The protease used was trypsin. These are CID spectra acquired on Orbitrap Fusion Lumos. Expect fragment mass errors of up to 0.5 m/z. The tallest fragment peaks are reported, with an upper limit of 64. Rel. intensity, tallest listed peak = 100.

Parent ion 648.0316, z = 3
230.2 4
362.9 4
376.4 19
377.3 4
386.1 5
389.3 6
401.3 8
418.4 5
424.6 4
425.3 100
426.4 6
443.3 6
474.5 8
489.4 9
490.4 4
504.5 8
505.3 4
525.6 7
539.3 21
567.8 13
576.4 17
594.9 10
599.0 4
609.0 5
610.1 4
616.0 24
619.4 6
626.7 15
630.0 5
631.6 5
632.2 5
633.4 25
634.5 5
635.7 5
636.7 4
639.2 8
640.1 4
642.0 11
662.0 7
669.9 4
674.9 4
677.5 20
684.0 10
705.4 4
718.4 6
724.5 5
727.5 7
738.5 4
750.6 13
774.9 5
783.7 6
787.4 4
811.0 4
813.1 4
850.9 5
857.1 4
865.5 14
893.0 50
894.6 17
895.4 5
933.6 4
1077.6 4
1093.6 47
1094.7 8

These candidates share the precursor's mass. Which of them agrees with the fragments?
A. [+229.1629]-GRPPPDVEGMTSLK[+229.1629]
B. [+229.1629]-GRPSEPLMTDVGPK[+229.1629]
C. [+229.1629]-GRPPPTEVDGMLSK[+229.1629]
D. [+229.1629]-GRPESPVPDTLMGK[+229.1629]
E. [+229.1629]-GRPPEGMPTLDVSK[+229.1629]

Choose A, [+229.1629]-GRPPPDVEGMTSLK[+229.1629]. b and y ions matched: 17 for A, 4 for B, 8 for C, 9 for D and 7 for E.

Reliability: 99%
Peak annotations: 376.4 is y1 +K[+229.1629]; 489.4 is y2 +L; 576.4 is y3 +S; 677.5 is y4 +T; 865.5 is y6 +GM; 1093.6 is y8 +VE; 750.6 is y12^2; 443.3 is b2 +[+229.1629]-GR; 1077.6 is b8; 539.3 is b8^2; 567.8 is b9^2 +G; 633.4 is b10^2 +M; 684.0 is b11^2 +T; 727.5 is b12^2 +S; 619.4 is b4-H2O; 425.3 is b6^2 or b2-H2O; 642.0 is precursor-H2O^3; 377.3 is y1 isotope; 490.4 is y2 isotope; 1094.7 is y8 isotope